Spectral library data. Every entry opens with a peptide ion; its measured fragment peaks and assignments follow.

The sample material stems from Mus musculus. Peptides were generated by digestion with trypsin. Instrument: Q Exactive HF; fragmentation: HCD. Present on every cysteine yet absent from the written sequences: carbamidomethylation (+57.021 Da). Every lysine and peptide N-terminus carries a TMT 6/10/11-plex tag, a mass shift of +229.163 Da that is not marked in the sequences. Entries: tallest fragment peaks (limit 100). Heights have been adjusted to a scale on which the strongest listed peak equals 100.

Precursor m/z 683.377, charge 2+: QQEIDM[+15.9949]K
(134.9933; 6)
(136.0756; 3)
(136.1752; 3)
(137.0541; 3)
(173.1492; 3)
(175.1190; 18)
(178.0533; 4)
(192.7661; 3)
(213.8180; 53)
(221.0955; 19)
(225.7351; 3)
(230.1703; 82) cleaved tag
(230.1762; 6)
(247.1966; 3)
(248.1807; 100)
(248.1873; 11)
(262.2441; 3)
(273.2123; 5)
(301.2437; 4)
(301.4277; 20)
(330.2334; 7) a1
(336.0388; 3)
(350.1942; 10)
(358.2286; 13) b1
(362.8502; 3)
(367.2157; 3)
(376.2751; 12) y1
(382.1665; 16)
(433.2962; 3)
(458.2917; 4) a2
(459.3124; 28) y2-64
(486.2874; 7) b2
(495.7954; 3)
(526.2831; 3)
(536.1791; 5)
(539.3419; 4)
(574.3406; 6) y3-64
(587.3352; 12) a3
(600.0991; 3)
(615.3290; 15) b3
(618.1671; 6)
(621.3371; 3)
(651.3757; 15) parent-64^2
(728.4118; 5) b4
(754.3607; 3)
(815.4457; 4) a5
(843.4403; 18) b5
(893.9411; 3)
(1143.6187; 4)
(1144.6190; 4)
(1147.6300; 3)
Chance of being right: 0.98

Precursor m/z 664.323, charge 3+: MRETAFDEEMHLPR
(120.0810; 42) immonium F
(131.9763; 4)
(134.9934; 16)
(136.0757; 21)
(140.0817; 5)
(143.4579; 4)
(148.7570; 4)
(150.9884; 5)
(152.1376; 4)
(158.0924; 16) y1-17
(163.7332; 4)
(166.0614; 4)
(167.5408; 4)
(173.1495; 6)
(175.1191; 41) y1
(176.0200; 5)
(178.0535; 6)
(206.0307; 5)
(210.0256; 8)
(212.1398; 5)
(227.1027; 4)
(230.1705; 88) cleaved tag
(230.1767; 9)
(232.3051; 4)
(233.0538; 4)
(245.0766; 5)
(246.1655; 5)
(248.1809; 100)
(248.1873; 10)
(251.1501; 7)
(253.3878; 4)
(255.1450; 25) y2-17
(261.6608; 7) y4^2
(263.1028; 5)
(271.1227; 4)
(272.1716; 29) y2
(290.1830; 4)
(301.4202; 25)
(301.4312; 40)
(321.1553; 6)
(331.2176; 5)
(334.1996; 5)
(343.2542; 6)
(346.2633; 4)
(374.9060; 4)
(376.2753; 33)
(382.1667; 8)
(382.1899; 9) int(MHL)
(385.2563; 18) y3
(415.2509; 5)
(424.4404; 4)
(430.8151; 5)
(436.0866; 5)
(458.6736; 7)
(480.8830; 4)
(482.6741; 7)
(491.7704; 4)
(498.6503; 5)
(509.1780; 4)
(522.3138; 17) y4
(540.7708; 8) b7^2
(604.7142; 4)
(605.2914; 4) b8^2
(629.3262; 5) b3-17
(630.2958; 4)
(653.3557; 16) y5
(658.3016; 6)
(669.8134; 10) b9^2
(674.7979; 4)
(677.3605; 18)
(677.5961; 4)
(678.9423; 4)
(703.6357; 5)
(726.8464; 17)
(726.8824; 7)
(730.3772; 6) b4-17
(782.3985; 5) y6
(911.4410; 7) y7
(918.4898; 4)
(925.4114; 5)
(998.4274; 4)
(1026.4677; 7) y8
(1080.5316; 7) b7
(1177.6646; 4)
(1310.6189; 5) a9
(1316.8466; 5)
(1338.6207; 7) b9
(1449.9591; 5)
(1620.8636; 5)
(1756.2458; 5)
(1756.7771; 4)
(1896.6025; 5)
(1981.0907; 5)
Chance of being right: 0.90